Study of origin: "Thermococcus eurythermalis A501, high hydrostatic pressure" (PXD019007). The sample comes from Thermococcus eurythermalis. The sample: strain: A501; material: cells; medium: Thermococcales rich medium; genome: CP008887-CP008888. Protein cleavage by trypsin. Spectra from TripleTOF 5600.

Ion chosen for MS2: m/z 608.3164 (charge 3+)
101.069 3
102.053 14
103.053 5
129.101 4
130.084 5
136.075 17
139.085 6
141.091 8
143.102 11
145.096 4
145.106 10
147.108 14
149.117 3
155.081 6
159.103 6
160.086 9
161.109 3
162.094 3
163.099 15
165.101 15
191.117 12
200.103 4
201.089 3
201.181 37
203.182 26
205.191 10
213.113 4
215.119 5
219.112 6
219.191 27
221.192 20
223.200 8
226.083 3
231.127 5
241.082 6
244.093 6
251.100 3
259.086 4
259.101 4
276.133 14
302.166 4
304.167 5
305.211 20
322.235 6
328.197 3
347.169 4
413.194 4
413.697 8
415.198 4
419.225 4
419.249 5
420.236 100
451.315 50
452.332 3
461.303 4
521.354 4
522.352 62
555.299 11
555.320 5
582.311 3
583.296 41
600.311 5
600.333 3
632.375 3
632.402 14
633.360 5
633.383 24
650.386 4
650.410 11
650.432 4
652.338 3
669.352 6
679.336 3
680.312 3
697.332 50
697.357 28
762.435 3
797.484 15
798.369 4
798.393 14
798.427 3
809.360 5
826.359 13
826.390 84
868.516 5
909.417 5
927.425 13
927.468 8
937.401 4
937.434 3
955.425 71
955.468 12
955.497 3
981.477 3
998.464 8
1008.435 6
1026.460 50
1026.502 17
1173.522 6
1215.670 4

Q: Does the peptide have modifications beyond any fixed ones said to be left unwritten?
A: Yes, report an iTRAQ 8-plex tag on the N-terminus and an iTRAQ 8-plex tag on K10.

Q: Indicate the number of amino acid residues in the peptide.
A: Length: 10 residues.

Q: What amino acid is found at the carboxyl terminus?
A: Lysine (K).

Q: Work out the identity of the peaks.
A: 101.069 (Imm-Q), 102.053 (Imm-E), 136.075 (Imm-Y), 191.117 (internal AF-CO), 200.103 (internal QA), 219.112 (internal AF), 244.093 (internal NE), 276.133 (internal FQ), 305.211 (cleaved tag), 347.169 (internal AFQ), 420.236 (b(1)), 451.315 (y(1)), 522.352 (y(2)), 555.299 (a(2)), 583.296 (b(2)), 632.402 (y(3)-H2O), 633.383 (y(3)-NH3), 650.410 (y(3)), 669.352 (a(3)), 679.336 (b(3)-H2O), 680.312 (b(3)-NH3), 697.332 (b(3)), 797.484 (y(4)), 798.393 (a(4)), 809.360 (b(4)-NH3), 826.390 (b(4)), 868.516 (y(5)), 927.425 (a(5)), 937.401 (b(5)-H2O), 955.425 (b(5)), 998.464 (a(6)), 1008.435 (b(6)-H2O), 1026.460 (b(6)), 1173.522 (b(7))

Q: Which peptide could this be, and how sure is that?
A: [+304.2054]-DYNEEAFQAK[+304.2054] [near certain, 99%]

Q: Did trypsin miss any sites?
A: No missed sites.

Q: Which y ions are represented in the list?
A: y1, y2, y3, y4 and y5.

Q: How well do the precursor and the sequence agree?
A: Error in ppm: -4.6 (calculated m/z 608.3192).

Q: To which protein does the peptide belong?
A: Large ribosomal subunit protein uL3 (rpl3, A0A097QTG5), residues 118 to 127.